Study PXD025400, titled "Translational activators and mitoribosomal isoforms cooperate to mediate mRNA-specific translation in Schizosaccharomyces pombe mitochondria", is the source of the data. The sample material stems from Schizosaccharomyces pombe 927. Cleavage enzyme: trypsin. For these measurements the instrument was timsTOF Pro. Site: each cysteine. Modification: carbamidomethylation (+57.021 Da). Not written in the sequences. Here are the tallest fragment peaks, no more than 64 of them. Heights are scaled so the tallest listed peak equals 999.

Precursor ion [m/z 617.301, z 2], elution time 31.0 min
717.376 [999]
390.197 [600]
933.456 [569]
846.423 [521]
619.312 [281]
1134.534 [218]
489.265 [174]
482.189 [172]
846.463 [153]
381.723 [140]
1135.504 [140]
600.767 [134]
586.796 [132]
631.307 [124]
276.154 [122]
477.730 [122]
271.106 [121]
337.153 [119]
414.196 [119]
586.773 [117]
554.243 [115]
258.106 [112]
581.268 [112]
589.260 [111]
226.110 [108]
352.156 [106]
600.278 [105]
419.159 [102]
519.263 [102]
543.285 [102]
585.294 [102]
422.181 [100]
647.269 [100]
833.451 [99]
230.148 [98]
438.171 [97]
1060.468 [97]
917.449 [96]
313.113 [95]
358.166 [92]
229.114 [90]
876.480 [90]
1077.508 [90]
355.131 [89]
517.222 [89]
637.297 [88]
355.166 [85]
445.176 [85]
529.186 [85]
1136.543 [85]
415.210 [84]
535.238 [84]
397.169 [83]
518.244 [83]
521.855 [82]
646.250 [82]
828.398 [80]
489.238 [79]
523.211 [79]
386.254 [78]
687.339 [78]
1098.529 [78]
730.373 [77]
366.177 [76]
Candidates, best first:
#1 VGGSSEVEVNEK (0.99)
Chemical formula: C50H84N14O22
Theoretical neutral mass: 1232.5885 Da
Explained intensity: 39%
Backbone bonds with an ion: 8 of 11
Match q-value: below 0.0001
Protein's organism: Schizosaccharomyces pombe
Precursor neutral mass: 1232.587 Da
Residues whose order the peaks leave open: G3-S4, V7-E8, E11-K12
Peak labels: 276.154 (y_2) | 390.197 (y_3) | 489.265 (y_4) | 717.376 (y_6) | 846.423 (y_7) | 933.456 (y_8) | 1077.508 (y_10) | 1134.534 (y_11) | 517.222 (b_6) | 828.398 (y_7-H2O) | 1060.468 (y_10-NH3)